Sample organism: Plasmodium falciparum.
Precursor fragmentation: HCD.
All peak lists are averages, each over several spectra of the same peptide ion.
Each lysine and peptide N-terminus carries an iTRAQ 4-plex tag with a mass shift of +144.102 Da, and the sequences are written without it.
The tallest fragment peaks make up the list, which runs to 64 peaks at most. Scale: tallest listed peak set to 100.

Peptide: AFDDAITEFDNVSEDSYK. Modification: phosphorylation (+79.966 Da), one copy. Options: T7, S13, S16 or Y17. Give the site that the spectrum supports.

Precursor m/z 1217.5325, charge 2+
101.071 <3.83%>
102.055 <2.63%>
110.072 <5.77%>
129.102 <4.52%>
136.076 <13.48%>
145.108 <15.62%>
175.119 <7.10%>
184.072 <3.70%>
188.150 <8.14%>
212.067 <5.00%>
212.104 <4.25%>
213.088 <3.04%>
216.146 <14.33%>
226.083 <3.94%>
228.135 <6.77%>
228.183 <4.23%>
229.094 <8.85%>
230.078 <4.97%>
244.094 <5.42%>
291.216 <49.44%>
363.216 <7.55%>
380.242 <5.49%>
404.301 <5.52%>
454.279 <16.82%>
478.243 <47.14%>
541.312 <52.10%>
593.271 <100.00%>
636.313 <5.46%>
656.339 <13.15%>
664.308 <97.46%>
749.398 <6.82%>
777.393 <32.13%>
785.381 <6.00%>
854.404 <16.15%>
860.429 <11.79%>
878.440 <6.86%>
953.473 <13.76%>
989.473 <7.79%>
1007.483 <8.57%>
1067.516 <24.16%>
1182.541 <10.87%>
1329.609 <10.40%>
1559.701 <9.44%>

So it is S13: AFDDAITEFDNVS(ph)EDSYK. S13, not S16, is consistent with y3 at 541.312, y4 at 656.339 and y5 at 785.381. Ion(s) y2 at 454.279, y3 at 541.312 and y4 at 656.339: match for S13, no match for Y17. The ion evidence from b7 at 878.440 and b8 at 1007.483 matches a modified S13 and not a modification on T7.

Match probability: 0.99
Matched peaks: 593.271 [b4]; 664.308 [b5]; 541.312 [y3]; 291.216 [y1]; 478.243 [b3]; 777.393 [b6]; 1067.516 [y8-H3PO4]; 454.279 [y2]; 854.404 [y6-H3PO4]; 145.108 [tag ion]; 216.146 [b1]; 953.473 [y7-H3PO4]; 136.076 [imm(Y)]; 656.339 [y4]; 860.429 [b7-H2O]; 1182.541 [y9-H3PO4]; 1329.609 [y10-H3PO4]; 1559.701 [y12-H3PO4]; 1007.483 [b8]; 188.150 [a1]; 989.473 [b8-H2O]; 363.216 [b2]; 878.440 [b7]; 749.398 [a6]; 785.381 [y5]; 636.313 [a5]; 230.078 [int DN]; 102.055 [imm(E)]